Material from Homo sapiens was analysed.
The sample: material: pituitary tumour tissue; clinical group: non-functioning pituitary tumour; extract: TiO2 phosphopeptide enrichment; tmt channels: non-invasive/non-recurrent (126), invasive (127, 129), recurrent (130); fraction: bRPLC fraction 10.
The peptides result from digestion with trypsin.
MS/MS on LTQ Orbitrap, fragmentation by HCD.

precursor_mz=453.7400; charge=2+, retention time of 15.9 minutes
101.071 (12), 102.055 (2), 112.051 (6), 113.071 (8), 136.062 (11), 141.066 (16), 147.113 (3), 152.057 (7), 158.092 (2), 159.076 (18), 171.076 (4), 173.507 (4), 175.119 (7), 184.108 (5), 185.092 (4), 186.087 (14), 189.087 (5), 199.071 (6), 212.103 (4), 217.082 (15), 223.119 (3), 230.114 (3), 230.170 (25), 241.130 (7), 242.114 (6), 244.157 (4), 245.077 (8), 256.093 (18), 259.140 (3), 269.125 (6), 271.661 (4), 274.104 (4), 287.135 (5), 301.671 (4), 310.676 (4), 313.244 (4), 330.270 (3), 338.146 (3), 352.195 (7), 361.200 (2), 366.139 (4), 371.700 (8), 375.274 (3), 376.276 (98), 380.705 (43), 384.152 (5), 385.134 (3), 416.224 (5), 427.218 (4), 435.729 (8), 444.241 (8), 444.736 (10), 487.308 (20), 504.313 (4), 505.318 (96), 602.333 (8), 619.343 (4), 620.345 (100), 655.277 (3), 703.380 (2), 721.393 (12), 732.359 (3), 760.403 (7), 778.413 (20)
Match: GAGTDEK[TMT6plex]
Certainty: 98%
Elemental formula: C34[13C]4H64N9[15N]O15 | Intensity explained: 80% | Bond coverage: 5 of 6 | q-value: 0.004 | Taxon: Homo sapiens | Neutral mass: 905.465 Da | Order taken from the database: G1-A2
Ions assigned: 620.345 (y3), 376.276 (y1), 505.318 (y2), 380.705 (y5-H2O++), 230.170 (cleaved tag), 778.413 (y5), 487.308 (y2-H2O), 256.093 (internal GTD-H2O), 159.076 (internal GT), 141.066 (internal GT-H2O), 217.082 (internal TD), 186.087 (b3), 721.393 (y4), 101.071 (a2), 444.736 (prec-H2O++), 245.077 (internal DE), 602.333 (y3-H2O), 352.195 (y4-H2O++), 760.403 (y5-H2O), 199.071 (internal TD-H2O), 269.125 (b4-H2O), 287.135 (b4), 384.152 (b5-H2O), 416.224 (y6-H2O++), 189.087 (internal TD-CO), 212.103 (internal AGT-H2O), 274.104 (internal GTD), 259.140 (a4), 230.114 (internal AGT), 102.055 (immonium E), 158.092 (a3), 361.200 (y4++), 703.380 (y4-H2O)